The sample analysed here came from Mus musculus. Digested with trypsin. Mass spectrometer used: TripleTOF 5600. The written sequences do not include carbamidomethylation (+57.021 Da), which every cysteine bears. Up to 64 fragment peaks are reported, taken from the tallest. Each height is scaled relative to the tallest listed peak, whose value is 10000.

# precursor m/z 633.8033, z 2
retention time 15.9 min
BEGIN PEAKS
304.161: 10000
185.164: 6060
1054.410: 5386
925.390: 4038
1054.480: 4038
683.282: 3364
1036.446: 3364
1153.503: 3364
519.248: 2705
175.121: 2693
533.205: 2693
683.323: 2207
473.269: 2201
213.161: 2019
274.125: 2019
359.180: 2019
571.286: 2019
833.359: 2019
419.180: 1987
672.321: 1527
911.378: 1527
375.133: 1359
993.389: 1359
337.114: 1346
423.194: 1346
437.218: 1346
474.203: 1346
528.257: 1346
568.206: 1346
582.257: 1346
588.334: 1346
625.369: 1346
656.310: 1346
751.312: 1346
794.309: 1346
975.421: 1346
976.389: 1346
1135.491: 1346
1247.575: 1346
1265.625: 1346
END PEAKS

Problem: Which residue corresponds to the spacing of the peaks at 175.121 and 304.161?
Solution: The interval measures 129.040 and matches glutamate (E), residue mass 129.043.

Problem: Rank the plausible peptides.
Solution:
* IVENQTYDER (0.98)

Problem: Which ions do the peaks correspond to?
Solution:
y2	304.161
a2	185.164
y7	925.390
y8-H2O	1036.446
y9	1153.503
y1	175.121
b2	213.161
y4	582.257
y9-H2O	1135.491

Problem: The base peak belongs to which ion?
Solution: That peak, m/z 304.161, is y2: the last 2 residues (ER), charge 1+.